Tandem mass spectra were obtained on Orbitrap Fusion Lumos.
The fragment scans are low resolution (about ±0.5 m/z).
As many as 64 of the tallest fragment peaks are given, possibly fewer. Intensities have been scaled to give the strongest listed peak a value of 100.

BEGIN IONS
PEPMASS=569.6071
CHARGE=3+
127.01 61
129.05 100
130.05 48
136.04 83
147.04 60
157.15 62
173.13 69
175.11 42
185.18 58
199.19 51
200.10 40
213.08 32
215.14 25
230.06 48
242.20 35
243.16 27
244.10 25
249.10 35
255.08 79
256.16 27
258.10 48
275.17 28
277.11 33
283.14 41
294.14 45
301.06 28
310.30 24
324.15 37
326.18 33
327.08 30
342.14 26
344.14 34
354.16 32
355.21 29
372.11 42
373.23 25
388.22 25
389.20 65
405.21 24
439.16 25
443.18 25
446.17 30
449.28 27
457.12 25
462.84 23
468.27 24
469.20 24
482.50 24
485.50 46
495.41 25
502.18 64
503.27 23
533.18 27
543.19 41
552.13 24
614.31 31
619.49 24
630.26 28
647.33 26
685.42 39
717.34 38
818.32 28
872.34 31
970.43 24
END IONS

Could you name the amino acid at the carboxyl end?
K (lysine).

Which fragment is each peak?
147.04 y1, 275.17 y2, 389.20 y3, 502.18 y4, 630.26 y5, 717.34 y6, 818.32 y7, 173.13 b2, 230.06 b3, 301.06 b4, 372.11 b5, 129.05 y1-H2O, 354.16 b5-H2O, 503.27 y4 M+1

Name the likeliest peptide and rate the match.
GDGAALQEM[+15.9949]TSQINQK
Conf.: 99%

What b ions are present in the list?
b2, b3, b4 and b5.

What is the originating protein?
Pre-rRNA-processing protein TSR2 homolog (Tsr2, Q8C8T8), residues 103 to 118.

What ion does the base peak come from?
It is y1-H2O at m/z 129.05: the last residue (K), charge 1+ after loss of water.

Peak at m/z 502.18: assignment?
m/z 502.18: y4, the last 4 residues (INQK), charge 1+.